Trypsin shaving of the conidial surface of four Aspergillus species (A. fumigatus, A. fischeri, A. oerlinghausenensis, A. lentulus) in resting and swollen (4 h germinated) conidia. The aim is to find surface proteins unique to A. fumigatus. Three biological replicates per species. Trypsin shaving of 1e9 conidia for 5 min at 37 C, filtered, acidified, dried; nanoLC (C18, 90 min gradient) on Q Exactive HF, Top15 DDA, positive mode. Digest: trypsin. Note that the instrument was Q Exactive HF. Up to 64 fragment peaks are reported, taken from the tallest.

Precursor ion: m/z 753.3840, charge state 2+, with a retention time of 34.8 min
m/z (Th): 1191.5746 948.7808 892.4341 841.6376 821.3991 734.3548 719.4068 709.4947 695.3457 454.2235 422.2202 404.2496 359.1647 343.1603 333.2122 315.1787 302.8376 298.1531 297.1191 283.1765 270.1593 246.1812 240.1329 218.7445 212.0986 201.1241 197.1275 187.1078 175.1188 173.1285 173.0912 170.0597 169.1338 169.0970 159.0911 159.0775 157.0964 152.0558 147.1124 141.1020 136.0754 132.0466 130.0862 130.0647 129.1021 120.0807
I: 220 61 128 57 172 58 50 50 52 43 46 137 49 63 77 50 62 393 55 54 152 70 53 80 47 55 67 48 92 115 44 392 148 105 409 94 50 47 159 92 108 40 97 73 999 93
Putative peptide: WKGELASNSEASVK
Probability: 99%
Other candidates: -
Chemical formula: C65H104N18O23
Matched intensity: 53%
Backbone bonds with an ion: 8 of 13
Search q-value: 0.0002
Precursor neutral mass: 1504.753 Da
Stretches of unproven order: W1-K2, G3-L5, N8-E10
Annotation: 129.1021 is y1-H2O | 130.0862 is y1-NH3 | 147.1124 is y1 | 159.0911 is imm W | 246.1812 is y2 | 298.1531 is b2-NH3 | 315.1787 is b2 | 333.2122 is y3 | 404.2496 is y4 | 734.3548 is y7 | 821.3991 is y8 | 892.4341 is y9 | 1191.5746 is y12